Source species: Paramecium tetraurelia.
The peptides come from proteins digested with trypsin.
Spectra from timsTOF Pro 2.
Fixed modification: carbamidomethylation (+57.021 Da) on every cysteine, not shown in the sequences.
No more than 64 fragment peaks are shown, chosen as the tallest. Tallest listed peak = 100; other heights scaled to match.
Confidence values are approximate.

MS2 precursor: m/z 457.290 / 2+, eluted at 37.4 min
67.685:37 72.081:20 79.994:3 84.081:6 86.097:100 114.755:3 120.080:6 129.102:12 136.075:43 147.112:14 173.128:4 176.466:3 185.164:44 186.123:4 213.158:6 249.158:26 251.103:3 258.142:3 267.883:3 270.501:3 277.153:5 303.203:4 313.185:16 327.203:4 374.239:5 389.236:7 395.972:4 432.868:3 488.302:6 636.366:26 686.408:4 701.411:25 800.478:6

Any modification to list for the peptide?
No modifications to list.

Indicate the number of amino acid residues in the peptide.
Peptide length = 8 residues.

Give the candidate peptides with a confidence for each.
IVNVVLEK (prob. 0.98)

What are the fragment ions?
m/z 72.081: Imm-V
m/z 84.081: Imm-K-NH3
m/z 86.097: Imm-L/I
m/z 129.102: y1-H2O
m/z 147.112: y1
m/z 185.164: a2
m/z 213.158: b2
m/z 258.142: y2-H2O
m/z 313.185: int(VNV)
m/z 327.203: b3
m/z 389.236: y3
m/z 488.302: y4
m/z 701.411: y6
m/z 800.478: y7

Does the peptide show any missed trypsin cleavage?
Missed sites: 0.

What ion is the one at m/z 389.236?
Identity of m/z 389.236: y3 - the last 3 residues (LEK), charge 1+.

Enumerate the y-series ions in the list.
y1, y3, y4, y6 and y7.

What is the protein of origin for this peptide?
Peptidase M24 domain-containing protein (GSPATT00004441001, A0BCT0), residues 28 to 35; the same sequence is also encoded elsewhere (other genes: 1).